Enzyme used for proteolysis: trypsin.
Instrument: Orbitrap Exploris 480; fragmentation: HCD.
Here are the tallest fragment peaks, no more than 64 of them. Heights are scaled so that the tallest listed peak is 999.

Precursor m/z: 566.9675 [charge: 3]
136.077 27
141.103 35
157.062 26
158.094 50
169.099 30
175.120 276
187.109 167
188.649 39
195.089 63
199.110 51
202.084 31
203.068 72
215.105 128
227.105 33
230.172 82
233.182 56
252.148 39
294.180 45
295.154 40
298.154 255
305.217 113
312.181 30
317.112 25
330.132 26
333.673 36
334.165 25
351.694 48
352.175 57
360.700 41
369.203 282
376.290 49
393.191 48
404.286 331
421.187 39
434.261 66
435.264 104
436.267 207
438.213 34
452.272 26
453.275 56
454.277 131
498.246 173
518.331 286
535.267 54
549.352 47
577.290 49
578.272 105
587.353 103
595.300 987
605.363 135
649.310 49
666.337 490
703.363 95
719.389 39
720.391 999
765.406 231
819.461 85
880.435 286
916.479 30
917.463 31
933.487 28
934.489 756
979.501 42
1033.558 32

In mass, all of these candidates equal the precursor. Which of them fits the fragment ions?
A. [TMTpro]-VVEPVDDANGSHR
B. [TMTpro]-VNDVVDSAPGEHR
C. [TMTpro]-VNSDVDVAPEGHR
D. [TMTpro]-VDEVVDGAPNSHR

Final answer: C, [TMTpro]-VNSDVDVAPEGHR. Matched b and y ions: 3 for A, 10 for B, 18 for C and 3 for D.

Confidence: 0.99
Explained peaks:
175.120 → y1+
312.181 → y2+
369.203 → y3+
498.246 → y4+
595.300 → y5+
298.154 → y5++
666.337 → y6+
333.673 → y6++
765.406 → y7+
880.435 → y8+
979.501 → y9+
404.286 → b1+
518.331 → b2+
605.363 → b3+
720.391 → b4+
819.461 → b5+
934.489 → b6+
1033.558 → b7+
158.094 → y1-NH3+
295.154 → y2-NH3+
352.175 → y3-NH3+
577.290 → y5-H2O+
578.272 → y5-NH3+
649.310 → y6-NH3+
587.353 → b3-H2O+
703.363 → b4-NH3+
916.479 → b6-H2O+
917.463 → b6-NH3+
376.290 → a1+
141.103 → int. AP-CO
169.099 → int. AP
187.109 → int. DV-CO
195.089 → int. GH
199.110 → int. PE-CO
202.084 → int. NS
203.068 → int. SD
215.105 → int. DV
227.105 → int. PE
317.112 → int. NSD
330.132 → int. DVD
421.187 → int. PEGH
305.217 → intact tag